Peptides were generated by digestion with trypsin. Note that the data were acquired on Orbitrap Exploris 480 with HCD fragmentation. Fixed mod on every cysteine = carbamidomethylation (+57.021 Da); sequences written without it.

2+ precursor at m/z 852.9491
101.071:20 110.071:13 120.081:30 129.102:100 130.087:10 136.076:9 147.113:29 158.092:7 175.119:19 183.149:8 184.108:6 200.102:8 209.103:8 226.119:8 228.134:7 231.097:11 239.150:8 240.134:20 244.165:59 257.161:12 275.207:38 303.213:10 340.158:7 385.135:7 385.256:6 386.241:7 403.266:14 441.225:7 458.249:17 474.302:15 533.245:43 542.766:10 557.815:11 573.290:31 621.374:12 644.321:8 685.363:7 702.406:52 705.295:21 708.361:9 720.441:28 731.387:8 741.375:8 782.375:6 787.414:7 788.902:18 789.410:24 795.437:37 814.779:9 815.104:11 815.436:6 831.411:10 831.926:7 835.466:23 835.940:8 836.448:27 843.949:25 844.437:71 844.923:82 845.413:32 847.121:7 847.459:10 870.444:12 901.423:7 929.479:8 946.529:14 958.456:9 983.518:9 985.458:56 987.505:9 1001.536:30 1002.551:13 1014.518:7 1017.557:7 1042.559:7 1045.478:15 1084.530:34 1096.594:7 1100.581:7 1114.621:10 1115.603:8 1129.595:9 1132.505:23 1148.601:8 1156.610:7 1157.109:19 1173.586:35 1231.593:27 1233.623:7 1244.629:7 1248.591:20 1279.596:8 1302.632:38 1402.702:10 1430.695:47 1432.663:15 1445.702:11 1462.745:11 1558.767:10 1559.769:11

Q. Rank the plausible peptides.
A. DADGREILDVFAQKK, confident

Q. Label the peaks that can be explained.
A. imm(Q) 101.071, imm(F) 120.081, y1-H2O 129.102, y1-NH3 130.087, y1 147.113, y2 275.207, y3-H2O 385.256, y3-NH3 386.241, y3 403.266, y4 474.302, b10^2 542.766, y5 621.374, y12^2 702.406, y6 720.441, y14^2 795.437, y7 835.466, precursor-H2O^2 843.949, precursor-NH3^2 844.437, b9 985.458, b10 1084.530, b11 1231.593, b12 1302.632, a13 1402.702, b13 1430.695

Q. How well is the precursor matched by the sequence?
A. Calc. m/z 852.9494, error -0.4 ppm.

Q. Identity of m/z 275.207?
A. m/z 275.207 represents y2, namely the last 2 residues (KK), charge 1+.

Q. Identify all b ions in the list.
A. b9, b10, b11, b12 and b13.

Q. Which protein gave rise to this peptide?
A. Carbohydrate kinase (DWX27_14120, A0AAQ0LRH4, Bacteroides intestinalis), residues 49 to 63; number of other genes with the same peptide: 3.